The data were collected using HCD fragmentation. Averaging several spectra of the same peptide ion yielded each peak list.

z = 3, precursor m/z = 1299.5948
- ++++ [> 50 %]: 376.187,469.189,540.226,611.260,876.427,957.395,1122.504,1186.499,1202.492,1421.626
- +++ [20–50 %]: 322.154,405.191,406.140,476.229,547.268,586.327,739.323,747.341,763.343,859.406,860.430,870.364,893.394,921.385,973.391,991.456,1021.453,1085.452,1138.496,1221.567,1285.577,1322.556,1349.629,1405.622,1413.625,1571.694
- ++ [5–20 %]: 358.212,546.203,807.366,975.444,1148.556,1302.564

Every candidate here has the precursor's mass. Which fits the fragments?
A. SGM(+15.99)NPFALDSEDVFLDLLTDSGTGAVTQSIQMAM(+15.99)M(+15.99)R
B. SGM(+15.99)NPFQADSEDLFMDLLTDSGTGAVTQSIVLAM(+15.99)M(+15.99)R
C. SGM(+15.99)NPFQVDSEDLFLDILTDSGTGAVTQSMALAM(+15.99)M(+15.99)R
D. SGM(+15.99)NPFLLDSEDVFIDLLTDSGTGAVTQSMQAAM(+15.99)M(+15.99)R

It's D: SGM(+15.99)NPFLLDSEDVFIDLLTDSGTGAVTQSMQAAM(+15.99)M(+15.99)R. Count of matched b and y ions: 5 for A, 4 for B, 4 for C and 18 for D.

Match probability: 0.99
Explained peaks:
322.154  y2
358.212  internal PFL
376.187  internal FID
405.191  y3-CH4SO
406.140  b4
469.189  y3
476.229  y4-CH4SO
540.226  y4
547.268  y5-CH4SO
586.327  internal PFLLD
611.260  y5
739.323  y6
763.343  b7
859.406  b8-NH3
870.364  y7
876.427  b8
893.394  y8-CH4SO
957.395  y8
991.456  b9
1021.453  y9-CH4SO
1085.452  y9
1122.504  y10-CH4SO
1186.499  y10
1221.567  y11-CH4SO
1285.577  y11
1322.556  b12
1349.629  y13-CH4SO
1413.625  y13
1421.626  b13
1571.694  y15